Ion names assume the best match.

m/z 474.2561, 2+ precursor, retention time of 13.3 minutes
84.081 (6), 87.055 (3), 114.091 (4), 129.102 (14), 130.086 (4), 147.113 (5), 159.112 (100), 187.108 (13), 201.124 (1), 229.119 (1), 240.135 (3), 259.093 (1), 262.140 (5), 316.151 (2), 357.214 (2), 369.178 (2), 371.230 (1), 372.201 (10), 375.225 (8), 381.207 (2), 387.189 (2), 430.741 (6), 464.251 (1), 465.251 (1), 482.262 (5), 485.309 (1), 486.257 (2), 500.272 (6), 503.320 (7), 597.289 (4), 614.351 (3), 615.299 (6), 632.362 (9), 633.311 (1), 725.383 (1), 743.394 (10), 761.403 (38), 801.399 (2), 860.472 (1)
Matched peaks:
147.113: y1 +K
262.140: y2 +D
375.225: y3 +L
503.320: y4 +K
632.362: y5 +E
761.403: y6 +E
381.207: y6^2
860.472: y7 +V
430.741: y7^2
187.108: b2 +SV
316.151: b3 +E
801.399: b7
129.102: y1-18
130.086: y1-17
357.214: y3-18
485.309: y4-18
614.351: y5-18
743.394: y6-18
372.201: y6-18^2
159.112: a2
465.251: parent-18^2
201.124: internal-VE-28
229.119: internal-VE
259.093: internal-EE
369.178: internal-EEK-18
371.230: internal-EKL
387.189: internal-EEK
486.257: internal-VEEK
500.272: internal-EEKL
84.081: imm K-17
Interpretation: SVEEKLDK [high, 99%]
Chemical formula: C40H70N10O16
Theoretical neutral mass: 946.4971 Da
Explained intensity: 90%
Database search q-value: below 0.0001
Protein: Rhodanese domain-containing protein (KIW84_052314, A0A9D4WPK6)
Protein positions: 163-170
Protein's organism: Pisum sativum
Precursor neutral mass: 946.498 Da
Order not fixed by the main ion series: none

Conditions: The origin of the sample is Lathyrus oleraceus. The sample: material: chloroplast membrane fraction; extract: sucrose gradient membrane fraction, in-gel tryptic digest. Proteins were subjected to digestion with trypsin. Spectra were acquired on Orbitrap Eclipse.